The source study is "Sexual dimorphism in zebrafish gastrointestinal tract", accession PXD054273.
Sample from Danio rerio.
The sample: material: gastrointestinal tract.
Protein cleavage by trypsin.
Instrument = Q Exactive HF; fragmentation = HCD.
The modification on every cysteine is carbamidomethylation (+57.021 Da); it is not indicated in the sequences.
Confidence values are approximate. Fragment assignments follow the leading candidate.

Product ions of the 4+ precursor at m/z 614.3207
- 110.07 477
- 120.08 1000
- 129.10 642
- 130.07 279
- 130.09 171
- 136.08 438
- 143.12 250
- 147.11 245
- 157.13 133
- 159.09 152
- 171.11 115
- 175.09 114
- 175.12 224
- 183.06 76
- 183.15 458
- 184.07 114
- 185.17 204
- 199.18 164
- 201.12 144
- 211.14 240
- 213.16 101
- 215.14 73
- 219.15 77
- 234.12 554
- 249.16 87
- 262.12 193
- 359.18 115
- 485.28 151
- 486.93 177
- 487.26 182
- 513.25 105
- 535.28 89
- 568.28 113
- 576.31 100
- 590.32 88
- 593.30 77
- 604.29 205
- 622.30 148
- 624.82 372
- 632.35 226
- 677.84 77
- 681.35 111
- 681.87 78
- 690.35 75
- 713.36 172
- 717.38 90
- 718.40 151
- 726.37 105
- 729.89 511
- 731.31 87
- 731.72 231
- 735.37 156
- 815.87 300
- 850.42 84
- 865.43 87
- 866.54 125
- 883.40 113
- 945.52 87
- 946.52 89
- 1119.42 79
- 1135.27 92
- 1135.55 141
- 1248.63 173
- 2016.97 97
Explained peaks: {"147.11": "y1 +K", "576.31": "y5", "713.36": "y6 +H", "850.42": "y7 +H", "1135.55": "y10 +GDL", "568.28": "y10²⁺", "1248.63": "y11 +I", "624.82": "y11²⁺", "681.35": "y12²⁺ +I", "729.89": "y13²⁺ +P", "486.93": "y13³⁺", "731.72": "y20³⁺", "262.12": "b2 +NF", "359.18": "b3 +P", "513.25": "b5 +PG", "883.40": "b8 +PWS", "129.10": "y1-H2O", "130.09": "y1-NH3", "234.12": "a2", "143.12": "IG-CO internal", "171.11": "IG internal", "183.15": "LP-CO internal", "201.12": "SL internal", "211.14": "LP internal", "622.30": "PPGPWS internal", "110.07": "imm H", "120.08": "imm F", "159.09": "imm W", "487.26": "y13³⁺+i"}
Top hit: NFPPGPWSLPIIGDLHHIDNSK
Match confidence: 0.99
Mods: none
Calculated mass: 2453.2492 Da
Mass error: +1.8 ppm
Share of listed intensity explained: 61%
Bond coverage: 12 of 21
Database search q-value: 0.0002
Precursor neutral mass: 2453.254 Da
Residues whose order the peaks leave open: N1-F2, P4-G5, P6-S8, G13-L15, I18-S21